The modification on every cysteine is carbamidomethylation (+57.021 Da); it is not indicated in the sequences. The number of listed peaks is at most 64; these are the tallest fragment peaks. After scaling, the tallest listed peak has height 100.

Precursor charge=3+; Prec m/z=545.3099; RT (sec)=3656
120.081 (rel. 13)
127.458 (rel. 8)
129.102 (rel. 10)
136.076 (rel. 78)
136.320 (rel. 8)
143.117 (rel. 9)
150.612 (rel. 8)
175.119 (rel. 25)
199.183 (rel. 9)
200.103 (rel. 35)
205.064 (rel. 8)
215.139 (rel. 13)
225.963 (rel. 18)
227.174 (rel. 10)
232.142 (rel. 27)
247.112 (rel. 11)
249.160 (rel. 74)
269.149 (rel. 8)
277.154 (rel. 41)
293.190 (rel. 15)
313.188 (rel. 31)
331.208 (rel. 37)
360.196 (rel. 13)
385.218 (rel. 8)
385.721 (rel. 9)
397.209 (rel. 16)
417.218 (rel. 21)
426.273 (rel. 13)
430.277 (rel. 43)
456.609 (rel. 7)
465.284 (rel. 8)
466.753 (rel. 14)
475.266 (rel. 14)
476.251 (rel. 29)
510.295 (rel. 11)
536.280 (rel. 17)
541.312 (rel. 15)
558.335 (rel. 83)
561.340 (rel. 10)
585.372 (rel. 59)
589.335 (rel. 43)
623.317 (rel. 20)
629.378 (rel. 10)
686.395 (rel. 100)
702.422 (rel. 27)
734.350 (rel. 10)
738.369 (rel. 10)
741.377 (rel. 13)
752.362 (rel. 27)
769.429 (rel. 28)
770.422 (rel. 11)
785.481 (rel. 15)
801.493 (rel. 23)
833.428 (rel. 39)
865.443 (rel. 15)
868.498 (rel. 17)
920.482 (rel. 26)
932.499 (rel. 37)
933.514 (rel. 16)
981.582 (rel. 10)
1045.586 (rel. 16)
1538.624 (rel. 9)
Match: YLAQIIVM(ox)GAQVVGR (99%)
Mods: oxidation on M8; Molecular formula: C73H124N20O20S; Calculated mass: 1632.9021 Da; Error: +3.5 ppm; Explained intensity: 70%; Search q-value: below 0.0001; Order not shown by the fragments: Y1-L2, A3-Q4
Matched peaks: {"136.076": "imm. Y", "175.119": "y1", "199.183": "int. II-CO", "200.103": "int. AQ", "205.064": "int. M(ox)G", "227.174": "int. II", "232.142": "y2", "247.112": "int. VM(ox)", "249.160": "a2", "277.154": "b2", "313.188": "int. LAQ", "331.208": "y3", "360.196": "int. IVM(ox)", "385.218": "y8-CH4SO^2", "417.218": "y8^2", "426.273": "int. LAQI", "430.277": "y4", "466.753": "y9^2", "476.251": "b4", "541.312": "y5-NH3", "558.335": "y5", "561.340": "a5", "589.335": "b5", "629.378": "y6", "686.395": "y7", "702.422": "b6", "769.429": "y8-CH4SO", "801.493": "b7", "833.428": "y8", "868.498": "y9-CH4SO", "932.499": "y9", "981.582": "y10-CH4SO", "1045.586": "y10"}
Likely co-fragmented peptide: GSPVEAIILESPYTR (3+, m/z 544.63): y4 536.280, y5 623.317, y6 752.362, y7 865.443

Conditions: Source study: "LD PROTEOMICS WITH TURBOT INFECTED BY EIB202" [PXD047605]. Sample species: Scophthalmus maximus. Enzymatic digestion was performed using trypsin. Instrument: Q Exactive HF (fragmentation by HCD).